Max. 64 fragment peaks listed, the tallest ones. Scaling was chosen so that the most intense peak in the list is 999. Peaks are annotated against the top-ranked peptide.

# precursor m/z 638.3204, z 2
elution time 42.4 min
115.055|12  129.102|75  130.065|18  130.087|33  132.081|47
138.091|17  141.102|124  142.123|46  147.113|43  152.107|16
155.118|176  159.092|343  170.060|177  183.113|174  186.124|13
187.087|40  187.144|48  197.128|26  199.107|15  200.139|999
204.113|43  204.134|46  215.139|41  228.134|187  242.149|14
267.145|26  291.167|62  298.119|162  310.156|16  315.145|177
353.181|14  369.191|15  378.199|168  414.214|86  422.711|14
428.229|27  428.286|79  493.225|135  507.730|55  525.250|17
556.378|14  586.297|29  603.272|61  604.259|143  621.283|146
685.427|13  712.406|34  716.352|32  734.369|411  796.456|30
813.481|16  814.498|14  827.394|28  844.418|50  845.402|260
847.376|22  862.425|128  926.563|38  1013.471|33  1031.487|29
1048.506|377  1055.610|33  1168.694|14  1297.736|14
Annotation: y1 (147.113), y2 (204.134), y3 (291.167), y4 (378.199), y5 (493.225), y6 (621.283), y7 (734.369), y8 (862.425), y9 (1048.506), b2 (228.134), b3 (414.214), y1-H2O (129.102), y1-NH3 (130.087), y2-H2O (186.124), y6-H2O (603.272), y6-NH3 (604.259), y7-H2O (716.352), y8-H2O (844.418), y8-NH3 (845.402), y8-H2O^2 (422.711), y9-NH3 (1031.487), b4-NH3 (525.250), a2 (200.139), internal QI (242.149), internal WQ (315.145), internal IWQ (428.229), imm(W) (159.092)
Candidate sequences:
* NIWQIQDSSGK | secure
Modifications: none; Formula: C55H86N16O19; Precursor mass error: +0.6 ppm; Cleavages seen: 9 of 10; Protein match: Collagen alpha-1(IX) chain (COL9A1, P20849); Protein's organism: Homo sapiens; Measured neutral mass: 1274.626 Da; Order taken from the database: N1-I2

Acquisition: The origin of the sample is Homo sapiens. The method of fragmentation was HCD.